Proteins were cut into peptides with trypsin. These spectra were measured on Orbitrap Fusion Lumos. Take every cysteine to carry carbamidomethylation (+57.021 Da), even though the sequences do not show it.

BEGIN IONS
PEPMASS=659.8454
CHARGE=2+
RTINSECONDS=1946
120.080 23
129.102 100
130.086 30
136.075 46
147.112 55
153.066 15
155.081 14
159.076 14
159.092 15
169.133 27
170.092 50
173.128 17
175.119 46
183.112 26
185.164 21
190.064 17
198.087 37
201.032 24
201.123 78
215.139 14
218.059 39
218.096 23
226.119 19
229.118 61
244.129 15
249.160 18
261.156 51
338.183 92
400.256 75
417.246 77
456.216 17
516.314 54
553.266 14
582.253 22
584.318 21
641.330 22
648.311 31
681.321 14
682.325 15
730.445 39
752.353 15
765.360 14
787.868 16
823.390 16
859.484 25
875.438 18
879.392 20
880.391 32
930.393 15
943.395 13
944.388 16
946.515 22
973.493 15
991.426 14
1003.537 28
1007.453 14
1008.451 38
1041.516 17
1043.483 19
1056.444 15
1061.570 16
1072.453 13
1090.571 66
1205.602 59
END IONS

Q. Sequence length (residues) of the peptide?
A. A total of 13 residues.

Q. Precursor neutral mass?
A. 1317.676 Da, which is the difference m/z − 1.00728 multiplied by 2.

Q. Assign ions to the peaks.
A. y1-H2O = 129.102; y1-NH3 = 130.086; y1 = 147.112; a2 = 201.123; b2 = 229.118; y2-NH3 = 244.129; y2 = 261.156; y4 = 417.246; y5 = 516.314; y7 = 730.445; y8 = 859.484; y9 = 946.515; y10 = 1003.537; y11 = 1090.571; y12 = 1205.602

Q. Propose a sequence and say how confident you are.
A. IDSGSETIVGVNK, confident